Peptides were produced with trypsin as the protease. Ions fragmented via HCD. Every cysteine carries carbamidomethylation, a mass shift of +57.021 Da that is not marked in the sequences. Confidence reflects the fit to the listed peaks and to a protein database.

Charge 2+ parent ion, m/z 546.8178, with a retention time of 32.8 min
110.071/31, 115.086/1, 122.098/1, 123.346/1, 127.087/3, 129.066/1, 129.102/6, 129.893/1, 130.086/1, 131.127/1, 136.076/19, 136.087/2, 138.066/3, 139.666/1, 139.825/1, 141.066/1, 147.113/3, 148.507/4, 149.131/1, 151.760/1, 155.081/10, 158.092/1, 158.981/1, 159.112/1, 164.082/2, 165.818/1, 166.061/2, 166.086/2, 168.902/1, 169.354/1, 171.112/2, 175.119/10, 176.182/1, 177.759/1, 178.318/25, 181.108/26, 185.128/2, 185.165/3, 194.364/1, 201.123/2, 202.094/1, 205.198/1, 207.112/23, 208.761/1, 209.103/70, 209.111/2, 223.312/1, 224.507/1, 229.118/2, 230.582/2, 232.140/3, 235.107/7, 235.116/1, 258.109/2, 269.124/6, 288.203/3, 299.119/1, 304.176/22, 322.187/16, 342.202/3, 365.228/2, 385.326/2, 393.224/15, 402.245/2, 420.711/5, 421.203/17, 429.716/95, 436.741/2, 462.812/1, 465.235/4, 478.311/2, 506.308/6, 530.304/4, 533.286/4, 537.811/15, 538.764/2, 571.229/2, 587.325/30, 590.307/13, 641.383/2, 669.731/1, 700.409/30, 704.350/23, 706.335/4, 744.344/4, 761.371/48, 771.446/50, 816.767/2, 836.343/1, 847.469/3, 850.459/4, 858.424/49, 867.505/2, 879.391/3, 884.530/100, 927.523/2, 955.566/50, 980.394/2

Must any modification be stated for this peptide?
None.

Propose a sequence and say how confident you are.
* HALALGGQLGR - 99%

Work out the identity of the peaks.
175.119 y1+ | 232.140 y2+ | 530.304 y5+ | 587.325 y6+ | 700.409 y7+ | 771.446 y8+ | 884.530 y9+ | 955.566 y10+ | 209.103 b2+ | 322.187 b3+ | 393.224 b4+ | 506.308 b5+ | 158.092 y1-NH3+ | 867.505 y9-NH3+ | 304.176 b3-H2O+ | 181.108 a2+ | 365.228 a4+ | 478.311 a5+ | 537.811 prec-H2O++ | 171.112 internal LG | 185.128 internal AL | 110.071 immonium H
Probable co-eluting peptide: YAPGNGMNIR, 2+, precursor 546.77. Ions: 235.107 b2+ | 288.203 y2+ | 402.245 y3+ | 533.286 y4+ | 590.307 y5+ | 704.350 y6+ | 761.371 y7+ | 858.424 y8+